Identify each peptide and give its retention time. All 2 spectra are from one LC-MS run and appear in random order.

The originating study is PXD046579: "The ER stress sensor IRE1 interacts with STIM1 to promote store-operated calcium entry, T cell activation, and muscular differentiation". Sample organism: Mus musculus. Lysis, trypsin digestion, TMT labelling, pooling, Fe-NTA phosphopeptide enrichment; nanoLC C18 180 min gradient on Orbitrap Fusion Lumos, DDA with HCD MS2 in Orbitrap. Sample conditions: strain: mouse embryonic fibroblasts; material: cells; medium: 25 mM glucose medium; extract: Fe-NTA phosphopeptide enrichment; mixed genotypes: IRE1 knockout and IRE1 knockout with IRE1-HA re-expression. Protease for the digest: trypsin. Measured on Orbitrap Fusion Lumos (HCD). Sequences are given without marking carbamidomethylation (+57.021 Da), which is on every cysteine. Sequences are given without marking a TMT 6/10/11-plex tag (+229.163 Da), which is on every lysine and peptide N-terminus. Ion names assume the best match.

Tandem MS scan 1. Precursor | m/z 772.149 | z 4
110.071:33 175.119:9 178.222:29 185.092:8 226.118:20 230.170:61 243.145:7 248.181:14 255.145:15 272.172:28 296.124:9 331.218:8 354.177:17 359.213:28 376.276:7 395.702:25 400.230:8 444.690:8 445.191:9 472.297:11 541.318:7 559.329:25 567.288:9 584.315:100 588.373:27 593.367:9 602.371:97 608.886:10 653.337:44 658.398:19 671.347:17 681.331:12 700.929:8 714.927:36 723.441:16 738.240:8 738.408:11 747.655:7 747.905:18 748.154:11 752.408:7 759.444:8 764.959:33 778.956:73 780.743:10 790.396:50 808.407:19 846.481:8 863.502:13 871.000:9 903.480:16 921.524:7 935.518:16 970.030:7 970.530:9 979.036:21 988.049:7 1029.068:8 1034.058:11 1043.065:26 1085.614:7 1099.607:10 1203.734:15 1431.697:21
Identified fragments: immonium H at 110.071 | y1 at 175.119 | int(PS) at 185.092 | int(PQ) at 226.118 | cleaved tag at 230.170 | y2-NH3 at 255.145 | y2 at 272.172 | a1 at 331.218 | int(PQQ) at 354.177 | b1 at 359.213 | y7-H3PO4++ at 395.702 | y3 at 400.230 | y7++ at 444.690 | y7++ isotope at 445.191 | b2 at 472.297 | b3-H2O at 541.318 | b3 at 559.329 | y5-NH3 at 567.288 | y5 at 584.315 | b7-H2O++ at 593.367 | b7++ at 602.371 | y6-H3PO4 at 653.337 | b4 at 658.398 | b9++ at 714.927 | parent-H3PO4++++ at 747.655 | parent-H3PO4++++ isotope at 747.905 | parent-H3PO4++++ 2nd isotope at 748.154 | b5 at 759.444 | b10++ at 778.956 | y7-H3PO4 at 790.396 | b6 at 846.481 | b12++ at 871.000 | y8-H3PO4 at 903.480 | b13++ at 935.518 | b14-H2O++ at 970.030 | b14-NH3++ at 970.530 | b14++ at 979.036 | b15-H2O++ at 1034.058 | b15++ at 1043.065 | b16++ at 1099.607 | b7 at 1203.734 | y13-H3PO4 at 1431.697
ID: ELSVTSKPQQPSESQLHS(+79.97)PSQPR (99%)
Eluted at 98.4 min

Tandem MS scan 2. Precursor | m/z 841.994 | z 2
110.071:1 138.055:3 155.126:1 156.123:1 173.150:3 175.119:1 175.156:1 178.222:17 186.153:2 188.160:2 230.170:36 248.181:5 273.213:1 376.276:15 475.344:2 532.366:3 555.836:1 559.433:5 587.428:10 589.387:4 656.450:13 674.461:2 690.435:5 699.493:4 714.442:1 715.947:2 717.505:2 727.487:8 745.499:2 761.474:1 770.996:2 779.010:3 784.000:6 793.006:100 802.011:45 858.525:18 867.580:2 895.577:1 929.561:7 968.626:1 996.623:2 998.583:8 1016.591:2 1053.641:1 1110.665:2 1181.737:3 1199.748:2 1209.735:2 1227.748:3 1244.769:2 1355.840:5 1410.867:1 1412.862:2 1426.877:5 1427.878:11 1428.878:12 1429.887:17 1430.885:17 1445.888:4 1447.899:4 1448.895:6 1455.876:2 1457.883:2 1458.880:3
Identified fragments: cleaved tag at 230.170 | y1 at 376.276 | y2 at 475.344 | y3 at 532.366 | b8-H3PO4++ at 555.836 | a1 at 559.433 | b1 at 587.428 | y4 at 589.387 | b2-H3PO4 at 656.450 | y5 at 690.435 | b3-H3PO4 at 727.487 | y6 at 761.474 | parent-H3PO4++ at 793.006 | y7 at 858.525 | b5-H3PO4 at 895.577 | y8 at 929.561 | b6-H3PO4 at 996.623 | y9-H3PO4 at 998.583 | b7-H3PO4 at 1053.641 | b8-H3PO4 at 1110.665 | b9-H3PO4 at 1209.735
ID: KS(+79.97)APATGGVK (99%)
Eluted at 75.4 min